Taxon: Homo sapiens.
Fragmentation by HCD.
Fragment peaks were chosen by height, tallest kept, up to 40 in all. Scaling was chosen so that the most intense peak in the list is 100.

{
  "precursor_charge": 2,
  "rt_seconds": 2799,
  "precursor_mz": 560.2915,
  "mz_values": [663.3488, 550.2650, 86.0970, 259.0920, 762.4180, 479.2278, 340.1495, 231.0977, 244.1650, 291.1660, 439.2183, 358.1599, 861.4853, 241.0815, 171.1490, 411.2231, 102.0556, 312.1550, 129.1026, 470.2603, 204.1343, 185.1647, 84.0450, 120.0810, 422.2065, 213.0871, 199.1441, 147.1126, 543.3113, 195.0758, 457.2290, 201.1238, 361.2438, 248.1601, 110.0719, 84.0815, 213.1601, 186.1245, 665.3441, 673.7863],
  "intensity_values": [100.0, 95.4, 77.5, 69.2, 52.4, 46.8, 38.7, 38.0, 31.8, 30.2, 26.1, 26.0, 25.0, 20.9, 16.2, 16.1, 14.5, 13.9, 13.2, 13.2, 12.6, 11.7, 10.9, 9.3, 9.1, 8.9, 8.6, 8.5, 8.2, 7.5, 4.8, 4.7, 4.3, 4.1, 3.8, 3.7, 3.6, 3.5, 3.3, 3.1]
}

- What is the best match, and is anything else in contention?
  EEVVIAGMSGK
Posterior probability: 99%

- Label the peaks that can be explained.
  84.0450 (immonium E-H2O); 84.0815 (immonium K-NH3); 86.0970 (immonium L/I); 102.0556 (a1); 129.1026 (y1-H2O); 147.1126 (y1); 171.1490 (int. VV-CO); 185.1647 (int. VI-CO); 186.1245 (y2-H2O); 199.1441 (int. VV); 204.1343 (y2); 213.1601 (int. VI); 231.0977 (a2); 241.0815 (b2-H2O); 259.0920 (b2); 291.1660 (y3); 340.1495 (b3-H2O); 358.1599 (b3); 422.2065 (y4); 439.2183 (b4-H2O); 457.2290 (b4); 479.2278 (y5); 550.2650 (y6); 663.3488 (y7); 762.4180 (y8); 861.4853 (y9)

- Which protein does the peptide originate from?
  Fatty acid synthase (FASN, P49327), residues 2 to 12.